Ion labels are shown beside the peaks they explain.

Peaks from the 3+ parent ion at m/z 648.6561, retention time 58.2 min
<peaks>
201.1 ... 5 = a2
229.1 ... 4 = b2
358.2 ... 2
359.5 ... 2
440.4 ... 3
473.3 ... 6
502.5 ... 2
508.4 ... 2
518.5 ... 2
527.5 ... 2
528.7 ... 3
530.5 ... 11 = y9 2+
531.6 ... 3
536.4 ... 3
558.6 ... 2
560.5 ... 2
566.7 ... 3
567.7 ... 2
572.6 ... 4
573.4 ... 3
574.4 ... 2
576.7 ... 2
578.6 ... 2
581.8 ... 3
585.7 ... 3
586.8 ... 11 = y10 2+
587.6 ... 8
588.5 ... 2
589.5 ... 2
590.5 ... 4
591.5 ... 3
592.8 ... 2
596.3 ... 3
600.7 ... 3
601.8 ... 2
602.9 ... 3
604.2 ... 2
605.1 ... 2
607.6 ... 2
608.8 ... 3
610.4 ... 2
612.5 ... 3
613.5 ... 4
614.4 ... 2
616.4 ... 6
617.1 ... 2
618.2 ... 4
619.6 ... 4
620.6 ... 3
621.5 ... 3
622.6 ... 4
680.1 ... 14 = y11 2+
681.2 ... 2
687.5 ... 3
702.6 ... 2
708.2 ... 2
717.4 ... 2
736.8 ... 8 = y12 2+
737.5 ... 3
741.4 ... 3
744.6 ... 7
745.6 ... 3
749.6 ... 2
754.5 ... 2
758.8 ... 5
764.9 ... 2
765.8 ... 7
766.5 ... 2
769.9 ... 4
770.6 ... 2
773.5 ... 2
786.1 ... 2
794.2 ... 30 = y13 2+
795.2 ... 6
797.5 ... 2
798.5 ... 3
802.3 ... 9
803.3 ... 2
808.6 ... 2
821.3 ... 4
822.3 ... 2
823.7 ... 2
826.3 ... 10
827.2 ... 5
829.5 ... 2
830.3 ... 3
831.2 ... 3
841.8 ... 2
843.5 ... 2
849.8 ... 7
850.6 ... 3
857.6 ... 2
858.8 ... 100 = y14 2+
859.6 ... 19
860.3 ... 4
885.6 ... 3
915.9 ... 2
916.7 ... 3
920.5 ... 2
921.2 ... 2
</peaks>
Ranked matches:
1) DIEDLE(cam)LNVQKAEQDK	leaning
2) DIED(cam)LELNVQKAEQDK	doubtful
The doubt is over which residue is modified.
Neutral mass: 1942.946 Da

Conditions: The biological source of the sample is Drosophila melanogaster. Peptides were generated by digestion with trypsin. Setup: LTQ Orbitrap Velos, CID. Fragment masses are of low resolution, good to about 0.5 m/z.